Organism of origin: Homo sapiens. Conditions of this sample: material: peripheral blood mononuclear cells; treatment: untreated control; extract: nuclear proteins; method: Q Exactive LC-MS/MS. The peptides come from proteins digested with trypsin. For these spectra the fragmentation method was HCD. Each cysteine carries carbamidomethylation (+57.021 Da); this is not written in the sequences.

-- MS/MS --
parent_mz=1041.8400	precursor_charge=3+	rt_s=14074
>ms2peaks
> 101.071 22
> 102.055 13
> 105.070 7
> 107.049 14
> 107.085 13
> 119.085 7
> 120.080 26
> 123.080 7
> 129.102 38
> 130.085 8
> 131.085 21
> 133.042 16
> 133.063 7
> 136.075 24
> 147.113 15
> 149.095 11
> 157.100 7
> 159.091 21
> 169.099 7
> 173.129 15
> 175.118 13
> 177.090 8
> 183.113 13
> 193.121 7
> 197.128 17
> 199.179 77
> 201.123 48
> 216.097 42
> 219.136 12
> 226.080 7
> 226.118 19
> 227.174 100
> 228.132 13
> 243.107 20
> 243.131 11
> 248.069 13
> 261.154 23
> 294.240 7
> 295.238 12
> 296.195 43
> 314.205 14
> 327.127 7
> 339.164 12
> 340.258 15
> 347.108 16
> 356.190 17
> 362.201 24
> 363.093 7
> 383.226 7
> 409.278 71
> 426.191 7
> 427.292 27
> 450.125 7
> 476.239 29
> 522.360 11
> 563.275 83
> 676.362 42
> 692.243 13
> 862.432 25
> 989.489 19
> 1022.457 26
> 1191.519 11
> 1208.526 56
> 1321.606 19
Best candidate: LLISISCSDLESQLNQLGECWLSNTNK with an M+1 precursor (confidence 0.25); else LLISISCSDLESQLN(deam)QLGECWLSNTNK (confidence 0.25); else LLISISCSDLESQ(deam)LNQLGECWLSNTNK (confidence 0.20); else LLISISCSDLESQLNQ(deam)LGECWLSNTNK (confidence 0.10)
Precursor neutral mass: 3122.498 Da (M+1 peak)
Fragment assignments, taking the likeliest candidate:
y1+ 147.113
y2+ 261.154
y3+ 362.201
y4+ 476.239
y5+ 563.275
y6+ 676.362
y7+ 862.432
y8+ 1022.457
y10+ 1208.526
y11+ 1321.606
b2+ 227.174
b3+ 340.258
b4+ 427.292
b9+ 989.489
y1-H2O+ 129.102
y1-NH3+ 130.085
y10-NH3+ 1191.519
b4-H2O+ 409.278
b5-H2O+ 522.360
a2+ 199.179
internal-IS-CO 173.129
internal-IS-H2O 183.113
internal-IS 201.123
internal-SQ 216.097
internal-LN 228.132
internal-NQ 243.107
internal-LE 243.131
internal-SC 248.069
internal-LIS-H2O 296.195
internal-LIS 314.205
internal-QLN 356.190
internal-CSD 363.093
internal-SCSD 450.125
imm Q 101.071
imm E 102.055
imm C(cam) 133.042
imm W 159.091